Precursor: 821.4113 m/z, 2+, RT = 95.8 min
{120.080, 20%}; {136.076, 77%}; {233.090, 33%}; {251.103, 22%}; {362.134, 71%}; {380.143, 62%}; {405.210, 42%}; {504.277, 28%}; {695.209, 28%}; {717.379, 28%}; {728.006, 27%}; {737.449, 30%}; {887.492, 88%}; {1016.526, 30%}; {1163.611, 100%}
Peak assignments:
y4	405.210
y5 +V	504.277
y7 +NV	717.379
y9 +GI	887.492
y10 +E	1016.526
y11 +F	1163.611
b2 +YS	251.103
b3 +E	380.143
b2-H2O	233.090
b3-H2O	362.134
F immonium	120.080
Y immonium	136.076
Match: YSEVFEGINVVNGSK
How sure: 99%
PTMs: none
Chemical formula: C73H112N18O25
Calculated monoisotopic mass: 1640.8046 Da
Error: +2.1 ppm
Intensity explained: 88%
Bond coverage: 8 of 14
Protein match: non-specific serine/threonine protein kinase (CHLRE_14g619166v5, A0A2K3CXV1)
Organism: Chlamydomonas reinhardtii
Precursor neutral mass: 1640.808 Da
Order not fixed by the main ion series: Y1-S2, G7-I8, N9-V10, N12-K15

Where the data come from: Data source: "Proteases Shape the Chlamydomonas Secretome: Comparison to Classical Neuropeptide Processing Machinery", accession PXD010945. Taxonomy: Chlamydomonas reinhardtii. Sample conditions: material: soluble secretome of mating gametes; extract: SDS-PAGE gel slice, tryptic digest. Proteins were proteolysed with trypsin. Run on Orbitrap Fusion.